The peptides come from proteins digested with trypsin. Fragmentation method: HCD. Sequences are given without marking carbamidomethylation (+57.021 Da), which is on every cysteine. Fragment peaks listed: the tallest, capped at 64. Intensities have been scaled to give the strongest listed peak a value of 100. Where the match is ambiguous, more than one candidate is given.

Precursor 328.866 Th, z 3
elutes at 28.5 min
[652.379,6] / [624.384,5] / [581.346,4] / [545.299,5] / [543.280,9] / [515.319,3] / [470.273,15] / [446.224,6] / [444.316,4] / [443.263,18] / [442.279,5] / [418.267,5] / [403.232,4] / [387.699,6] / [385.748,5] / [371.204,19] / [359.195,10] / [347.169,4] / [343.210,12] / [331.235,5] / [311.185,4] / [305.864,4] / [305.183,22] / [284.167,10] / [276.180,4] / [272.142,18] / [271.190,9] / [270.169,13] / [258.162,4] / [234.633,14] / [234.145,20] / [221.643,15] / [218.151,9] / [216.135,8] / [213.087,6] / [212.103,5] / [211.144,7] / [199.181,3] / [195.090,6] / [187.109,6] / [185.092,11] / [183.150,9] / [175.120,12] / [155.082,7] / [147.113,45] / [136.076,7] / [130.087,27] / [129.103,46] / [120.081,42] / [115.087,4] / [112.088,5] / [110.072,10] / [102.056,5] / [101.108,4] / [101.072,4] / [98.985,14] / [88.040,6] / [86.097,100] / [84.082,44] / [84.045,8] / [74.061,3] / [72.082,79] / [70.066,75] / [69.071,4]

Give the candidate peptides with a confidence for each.
VDRVPLASK
Estimated probability: 0.99
Competing matches: -

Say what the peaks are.
86.097 imm L/I, 72.082 imm V, 70.066 imm P, 129.103 y(1)-18, 147.113 y(1), 84.082 imm K-17, 130.087 y(1)-17, 305.183 y(3), 234.145 y(2), 371.204 b(3), 443.263 y(8)^2, 470.273 b(4), 343.210 a(3), 284.167 b(5)^2, 183.150 int(PL-28), 216.135 y(2)-18, 211.144 int(PL), 88.040 imm D, 187.109 a(2), 418.267 y(4), 112.088 imm R-17, 385.748 y(7)^2, 442.279 a(4), 258.162 y(5)^2, 101.108 imm K, 515.319 y(5), 74.061 y(1)^2